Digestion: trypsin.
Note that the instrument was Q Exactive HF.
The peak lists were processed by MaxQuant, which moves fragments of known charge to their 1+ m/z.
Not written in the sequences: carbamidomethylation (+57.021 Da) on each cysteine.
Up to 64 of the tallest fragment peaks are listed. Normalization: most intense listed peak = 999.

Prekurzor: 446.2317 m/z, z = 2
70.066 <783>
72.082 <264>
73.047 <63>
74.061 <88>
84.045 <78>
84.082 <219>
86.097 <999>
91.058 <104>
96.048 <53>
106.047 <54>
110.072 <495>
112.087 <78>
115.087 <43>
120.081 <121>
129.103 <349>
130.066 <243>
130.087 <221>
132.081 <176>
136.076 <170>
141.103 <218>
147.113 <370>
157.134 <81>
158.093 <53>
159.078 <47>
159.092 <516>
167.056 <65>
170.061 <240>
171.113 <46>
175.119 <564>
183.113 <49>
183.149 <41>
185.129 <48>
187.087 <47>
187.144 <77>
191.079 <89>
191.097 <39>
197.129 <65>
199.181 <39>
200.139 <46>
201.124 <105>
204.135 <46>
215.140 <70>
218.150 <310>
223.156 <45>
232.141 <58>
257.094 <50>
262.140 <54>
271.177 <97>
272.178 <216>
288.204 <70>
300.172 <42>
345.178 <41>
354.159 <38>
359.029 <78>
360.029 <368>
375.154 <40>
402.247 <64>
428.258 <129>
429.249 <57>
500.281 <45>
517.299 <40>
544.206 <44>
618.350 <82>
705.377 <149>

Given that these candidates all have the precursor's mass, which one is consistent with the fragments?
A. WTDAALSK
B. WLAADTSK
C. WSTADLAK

C, i.e. WSTADLAK. The matched b and y ions number 2 for A, 3 for B and 5 for C.

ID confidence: near certain
What each peak is: imm. T = 74.06, imm. K-NH3 = 84.08, imm. L/I = 86.10, y1-H2O = 129.10, y1-NH3 = 130.09, y1 = 147.11, imm. W = 159.09, y2-H2O = 200.14, y2-NH3 = 201.12, y2 = 218.15, internal STAD = 375.15, y5 = 517.30, y6 = 618.35, y7 = 705.38